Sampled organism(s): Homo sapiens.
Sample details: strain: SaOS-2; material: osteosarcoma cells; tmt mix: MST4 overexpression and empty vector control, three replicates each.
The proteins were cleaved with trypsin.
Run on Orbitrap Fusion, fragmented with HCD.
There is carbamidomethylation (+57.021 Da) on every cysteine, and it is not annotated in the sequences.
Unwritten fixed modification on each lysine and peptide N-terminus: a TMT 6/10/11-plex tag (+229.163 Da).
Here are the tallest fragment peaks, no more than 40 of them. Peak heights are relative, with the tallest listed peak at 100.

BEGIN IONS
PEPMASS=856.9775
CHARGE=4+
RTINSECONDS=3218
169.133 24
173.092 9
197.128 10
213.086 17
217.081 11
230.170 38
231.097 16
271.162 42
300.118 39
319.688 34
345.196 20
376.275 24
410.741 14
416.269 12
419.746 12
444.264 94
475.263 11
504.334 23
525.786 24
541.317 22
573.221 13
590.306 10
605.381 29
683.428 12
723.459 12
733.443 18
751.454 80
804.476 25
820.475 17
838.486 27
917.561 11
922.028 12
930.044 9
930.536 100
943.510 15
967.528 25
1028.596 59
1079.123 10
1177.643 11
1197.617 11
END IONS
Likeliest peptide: DVPPLSETEATPVPIKDMEIAQTQK
Reliability: very strong, 99%
Close rivals: none close
Modifications: only the fixed ones
Calculated monoisotopic mass: 3423.8780 Da
Error: +0.9 ppm
Bonds covered: 17 of 24
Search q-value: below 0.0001
Peak assignments: 376.275: y_1+ +K, 504.334: y_2+ +Q, 605.381: y_3+ +T, 733.443: y_4+ +Q, 804.476: y_5+ +A, 917.561: y_6+ +I, 1177.643: y_8+ +ME, 930.536: y_12++, 1028.596: y_14++ +PV, 1079.123: y_15++ +T, 345.196: b_1+ +D, 444.264: b_2+ +V, 541.317: b_3+ +P, 751.454: b_5+ +PL, 838.486: b_6+ +S, 967.528: b_7+ +E, 1197.617: b_9+ +TE, 922.028: y_12-NH3++, 820.475: b_6-H2O+, 416.269: a_2+, 723.459: a_5+, 169.133: internal-VP-CO, 173.092: internal-AT, 197.128: internal-VP, 213.086: internal-ET-H2O, 217.081: internal-SE, 231.097: internal-ET, 683.428: internal-PIKD, 943.510: internal-PIKDME, 230.170: cleaved tag